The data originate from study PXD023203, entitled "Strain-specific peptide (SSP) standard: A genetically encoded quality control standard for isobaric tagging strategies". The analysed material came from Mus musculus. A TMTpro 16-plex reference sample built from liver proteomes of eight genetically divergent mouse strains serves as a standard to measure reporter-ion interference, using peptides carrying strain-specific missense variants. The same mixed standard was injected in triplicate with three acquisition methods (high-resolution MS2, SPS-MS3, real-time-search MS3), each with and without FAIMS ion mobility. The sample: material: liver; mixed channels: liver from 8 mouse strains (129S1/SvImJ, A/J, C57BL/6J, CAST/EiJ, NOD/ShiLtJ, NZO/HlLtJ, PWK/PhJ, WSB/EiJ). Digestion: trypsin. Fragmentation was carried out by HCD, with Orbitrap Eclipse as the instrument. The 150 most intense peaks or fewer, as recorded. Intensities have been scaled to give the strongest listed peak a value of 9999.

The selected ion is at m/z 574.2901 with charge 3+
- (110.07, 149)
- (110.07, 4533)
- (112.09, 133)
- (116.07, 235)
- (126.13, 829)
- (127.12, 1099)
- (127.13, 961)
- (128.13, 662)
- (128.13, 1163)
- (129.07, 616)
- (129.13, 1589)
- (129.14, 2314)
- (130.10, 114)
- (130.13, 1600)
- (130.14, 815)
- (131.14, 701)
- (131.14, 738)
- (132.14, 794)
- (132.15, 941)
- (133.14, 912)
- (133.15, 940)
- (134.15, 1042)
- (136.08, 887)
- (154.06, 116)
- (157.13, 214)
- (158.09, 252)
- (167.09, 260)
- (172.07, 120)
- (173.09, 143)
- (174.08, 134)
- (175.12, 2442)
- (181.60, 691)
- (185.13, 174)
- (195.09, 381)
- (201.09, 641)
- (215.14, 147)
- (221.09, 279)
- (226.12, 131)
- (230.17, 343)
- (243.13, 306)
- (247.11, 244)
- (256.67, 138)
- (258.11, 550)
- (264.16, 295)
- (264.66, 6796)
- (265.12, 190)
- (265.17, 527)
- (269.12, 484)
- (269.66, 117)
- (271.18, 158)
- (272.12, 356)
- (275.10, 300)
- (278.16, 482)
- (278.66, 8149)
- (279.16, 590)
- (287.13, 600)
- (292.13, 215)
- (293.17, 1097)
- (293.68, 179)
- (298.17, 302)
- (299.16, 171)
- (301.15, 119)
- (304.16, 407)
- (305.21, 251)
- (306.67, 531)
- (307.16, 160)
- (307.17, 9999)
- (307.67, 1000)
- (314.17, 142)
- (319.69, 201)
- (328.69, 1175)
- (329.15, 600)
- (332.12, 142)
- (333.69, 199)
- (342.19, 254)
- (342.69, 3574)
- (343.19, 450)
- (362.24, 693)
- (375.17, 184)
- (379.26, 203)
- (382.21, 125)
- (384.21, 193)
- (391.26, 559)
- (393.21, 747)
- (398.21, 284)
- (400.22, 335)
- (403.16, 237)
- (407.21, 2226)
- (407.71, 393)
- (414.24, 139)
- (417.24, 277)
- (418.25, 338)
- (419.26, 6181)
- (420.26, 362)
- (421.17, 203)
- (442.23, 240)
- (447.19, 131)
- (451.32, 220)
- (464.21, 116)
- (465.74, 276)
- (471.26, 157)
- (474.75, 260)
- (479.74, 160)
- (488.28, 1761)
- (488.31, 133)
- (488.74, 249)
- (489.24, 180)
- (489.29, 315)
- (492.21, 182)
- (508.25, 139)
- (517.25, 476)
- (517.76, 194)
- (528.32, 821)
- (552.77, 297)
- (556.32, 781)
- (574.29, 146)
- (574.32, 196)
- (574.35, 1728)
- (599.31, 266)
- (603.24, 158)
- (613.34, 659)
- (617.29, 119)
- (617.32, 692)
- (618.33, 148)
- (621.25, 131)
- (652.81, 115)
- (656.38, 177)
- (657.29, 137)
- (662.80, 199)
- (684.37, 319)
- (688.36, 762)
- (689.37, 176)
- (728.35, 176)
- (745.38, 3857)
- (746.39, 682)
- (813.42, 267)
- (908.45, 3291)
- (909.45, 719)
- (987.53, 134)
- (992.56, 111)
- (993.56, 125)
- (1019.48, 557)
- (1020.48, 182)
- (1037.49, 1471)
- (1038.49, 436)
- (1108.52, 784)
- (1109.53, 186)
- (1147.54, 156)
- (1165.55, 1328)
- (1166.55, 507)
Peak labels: 175.12 -> y1 +R, 304.16 -> y2 +E, 417.24 -> y3 +L, 488.28 -> y4 +A, 617.32 -> y5 +E, 688.36 -> y6 +A, 745.38 -> y7 +G, 908.45 -> y8 +Y, 1037.49 -> y9 +E, 1108.52 -> y10 +A, 1165.55 -> y11 +G, 362.24 -> b1 +[+304.2071]-G, 419.26 -> b2 +G, 556.32 -> b3 +H, 278.66 -> b3++, 613.34 -> b4 +G, 307.17 -> b4++, 684.37 -> b5 +A, 342.69 -> b5++, 813.42 -> b6 +E, 407.21 -> b6++, 488.74 -> b7++ +Y, 517.25 -> b8++ +G, 552.77 -> b9++ +A, 617.29 -> b10++ +E, 652.81 -> b11++ +A, 158.09 -> y1-NH3, 287.13 -> y2-NH3, 400.22 -> y3-NH3, 471.26 -> y4-NH3, 599.31 -> y5-H2O, 728.35 -> y7-NH3, 1019.48 -> y9-H2O, 1147.54 -> y11-H2O, 269.66 -> b3-H2O++, 298.17 -> b4-H2O++, 333.69 -> b5-H2O++, 398.21 -> b6-H2O++, 479.74 -> b7-H2O++, 508.25 -> b8-H2O++, 391.26 -> a2, 528.32 -> a3, 656.38 -> a5, 574.29 -> p+++, 129.07 -> internal GA, 157.13 -> internal AL-CO, 167.09 -> internal GH-CO, 173.09 -> internal AE-CO, 185.13 -> internal AL, 195.09 -> internal GH, 201.09 -> internal AE, 215.14 -> internal LE-CO, 221.09 -> internal YG, 243.13 -> internal LE, 258.11 -> internal GAE, 272.12 -> internal AEA, 292.13 -> internal YGA, 314.17 -> internal EAL, 329.15 -> internal GAEA, 421.17 -> internal GAEY, 110.07 -> H immonium, 112.09 -> R-NH3 immonium, 136.08 -> Y immonium, 305.21 -> tag ion, 126.13 -> reporter, 127.12 -> reporter, 127.13 -> reporter, 128.13 -> reporter, 128.13 -> reporter, 129.13 -> reporter, 129.14 -> reporter, 130.13 -> reporter, 130.14 -> reporter, 131.14 -> reporter, 131.14 -> reporter, 132.14 -> reporter, 132.15 -> reporter, 133.14 -> reporter, 133.15 -> reporter, 134.15 -> reporter, 279.16 -> b3++ isotope, 307.67 -> b4++ isotope, 343.19 -> b5++ isotope, 407.71 -> b6++ isotope, 420.26 -> b2 isotope, 489.24 -> b7++ isotope, 517.76 -> b8++ isotope, 618.33 -> y5 isotope, 689.37 -> y6 isotope, 746.39 -> y7 isotope, 909.45 -> y8 isotope, 1020.48 -> y9-H2O isotope, 1038.49 -> y9 isotope, 1109.53 -> y10 isotope, 1166.55 -> y11 isotope
Peptide matches: {"[+304.2071]-GGHGAEYGAEALER": "99%"}
Modifications: a TMTpro tag on the N-terminus; Mass error: -0.9 ppm; Matched intensity: 80%; Cleavages seen: 13 of 13; Neutral mass: 1719.848 Da; Specificity: one end was not made by the enzyme; Order not fixed by the main ion series: none